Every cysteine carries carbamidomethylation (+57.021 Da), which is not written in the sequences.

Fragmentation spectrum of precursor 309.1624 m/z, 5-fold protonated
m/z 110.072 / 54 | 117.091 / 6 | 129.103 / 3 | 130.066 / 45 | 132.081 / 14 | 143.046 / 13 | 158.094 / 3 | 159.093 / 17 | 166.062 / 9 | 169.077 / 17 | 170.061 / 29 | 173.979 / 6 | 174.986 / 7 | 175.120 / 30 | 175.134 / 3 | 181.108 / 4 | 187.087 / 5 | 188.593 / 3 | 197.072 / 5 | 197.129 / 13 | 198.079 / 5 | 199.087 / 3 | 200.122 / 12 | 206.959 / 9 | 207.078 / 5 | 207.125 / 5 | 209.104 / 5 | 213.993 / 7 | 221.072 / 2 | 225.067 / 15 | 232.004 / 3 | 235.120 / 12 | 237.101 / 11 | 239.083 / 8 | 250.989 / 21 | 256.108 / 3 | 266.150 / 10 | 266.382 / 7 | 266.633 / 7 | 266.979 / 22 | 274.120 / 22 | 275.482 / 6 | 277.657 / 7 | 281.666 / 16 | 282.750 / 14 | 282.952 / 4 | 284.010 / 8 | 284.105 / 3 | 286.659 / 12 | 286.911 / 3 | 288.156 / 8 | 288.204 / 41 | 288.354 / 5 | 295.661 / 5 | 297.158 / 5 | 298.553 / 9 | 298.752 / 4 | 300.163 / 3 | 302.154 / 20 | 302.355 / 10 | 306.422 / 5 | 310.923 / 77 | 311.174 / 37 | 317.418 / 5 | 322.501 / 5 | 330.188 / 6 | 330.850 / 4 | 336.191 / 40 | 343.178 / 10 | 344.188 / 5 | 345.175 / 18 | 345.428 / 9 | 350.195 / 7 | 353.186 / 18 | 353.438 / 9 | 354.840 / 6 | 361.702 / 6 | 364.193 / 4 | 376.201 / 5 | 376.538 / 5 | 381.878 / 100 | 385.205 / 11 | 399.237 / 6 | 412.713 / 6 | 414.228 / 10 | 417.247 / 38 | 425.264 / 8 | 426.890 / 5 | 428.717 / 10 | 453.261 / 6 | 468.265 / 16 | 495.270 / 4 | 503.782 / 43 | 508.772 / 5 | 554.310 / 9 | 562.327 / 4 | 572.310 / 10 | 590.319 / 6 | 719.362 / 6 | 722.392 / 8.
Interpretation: DWPHAGRPAHELR (prob. 0.99)
Modified residues: none
Chemical formula: C68H100N24O18
Matched intensity: 40%
Backbone bonds with an ion: 9 of 12
Neutral mass: 1540.776 Da
Ions assigned: 110.072 immonium H | 158.094 y1-NH3 | 159.093 immonium W | 175.120 y1 | 200.122 y3-H2O²⁺ | 274.120 a2 | 277.657 y4²⁺ | 284.105 b2-H2O | 288.204 y2 | 336.191 y9³⁺ | 353.186 y6-NH3²⁺ | 361.702 y6²⁺ | 381.878 y10³⁺ | 399.237 y3-H2O | 414.228 y11³⁺ | 417.247 y3 | 468.265 y8²⁺ | 495.270 y9-NH3²⁺ | 503.782 y9²⁺ | 554.310 y4 | 572.310 y10²⁺ | 722.392 y6

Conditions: The specimen is from Homo sapiens. Protease used: trypsin. Fragmentation was done with HCD.